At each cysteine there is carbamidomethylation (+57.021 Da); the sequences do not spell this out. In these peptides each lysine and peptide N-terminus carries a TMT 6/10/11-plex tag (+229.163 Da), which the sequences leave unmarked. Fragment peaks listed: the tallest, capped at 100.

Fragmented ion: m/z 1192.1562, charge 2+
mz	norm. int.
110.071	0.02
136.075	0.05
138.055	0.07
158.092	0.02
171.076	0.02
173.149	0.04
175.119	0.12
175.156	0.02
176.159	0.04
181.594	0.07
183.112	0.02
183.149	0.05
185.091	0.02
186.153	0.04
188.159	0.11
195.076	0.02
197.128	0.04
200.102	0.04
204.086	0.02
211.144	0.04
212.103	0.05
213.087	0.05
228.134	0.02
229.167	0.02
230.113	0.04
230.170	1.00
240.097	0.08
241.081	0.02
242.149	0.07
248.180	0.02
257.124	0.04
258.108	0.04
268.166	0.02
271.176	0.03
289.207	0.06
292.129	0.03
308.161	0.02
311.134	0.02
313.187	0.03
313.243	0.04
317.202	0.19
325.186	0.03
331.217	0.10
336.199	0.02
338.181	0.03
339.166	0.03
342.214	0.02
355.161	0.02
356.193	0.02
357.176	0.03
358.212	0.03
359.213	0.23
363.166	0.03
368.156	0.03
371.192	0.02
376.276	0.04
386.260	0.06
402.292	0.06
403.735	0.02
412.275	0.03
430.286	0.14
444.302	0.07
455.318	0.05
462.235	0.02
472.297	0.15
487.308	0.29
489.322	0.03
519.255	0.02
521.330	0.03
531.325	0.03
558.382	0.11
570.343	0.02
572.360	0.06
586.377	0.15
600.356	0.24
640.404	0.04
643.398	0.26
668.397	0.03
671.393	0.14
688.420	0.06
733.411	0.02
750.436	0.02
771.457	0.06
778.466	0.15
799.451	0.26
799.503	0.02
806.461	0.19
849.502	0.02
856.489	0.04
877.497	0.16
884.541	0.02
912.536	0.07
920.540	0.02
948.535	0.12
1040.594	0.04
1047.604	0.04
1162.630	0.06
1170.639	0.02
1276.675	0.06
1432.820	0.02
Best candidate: SLGVGYAAVDNPIFYKPN 0.99
PTMs: only the fixed ones | Formula: C106[13C]8H173N23[15N]2O30 | Monoisotopic mass: 2382.2989 Da | Precursor mass error: -0.5 ppm | Intensity explained: 52% | Backbone bonds with an ion: 13 of 17 | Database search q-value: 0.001 | Neutral mass: 2382.298 Da | Cleavage: one end was not made by the enzyme | Stretches of unproven order: P12-F14, Y15-K16, P17-N18
Annotation: [(230.170, "cleaved tag"), (487.308, "b3+"), (643.398, "b5+"), (317.202, "b1+"), (806.461, "b6+"), (877.497, "b7+"), (586.377, "b4+"), (778.466, "a6+"), (430.286, "b2+"), (948.535, "b8+"), (558.382, "a4+"), (242.149, "internal AAV"), (289.207, "a1+"), (402.292, "a2+"), (1162.630, "b10+"), (1276.675, "b11+"), (136.075, "imm(Y)"), (212.103, "y2-H2O+"), (213.087, "y2-NH3+"), (230.113, "y2+"), (1047.604, "b9+"), (358.212, "internal PIF"), (668.397, "internal FYK"), (363.166, "internal GYAA"), (292.129, "internal GYA"), (357.176, "internal AAVD"), (325.186, "internal NPI"), (412.275, "b2-H2O+"), (750.436, "y4+"), (733.411, "y4-NH3+"), (920.540, "a8+"), (849.502, "a7+"), (570.343, "y3-NH3+")]

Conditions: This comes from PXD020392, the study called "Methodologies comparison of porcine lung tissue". Origin (species): Sus scrofa domesticus. Sample details: material: lung tissue; tmt mix: control and hydrogen sulfide inhalation lung samples; fraction: fraction 4. The protease here was trypsin. Setup: Orbitrap Fusion Lumos, HCD.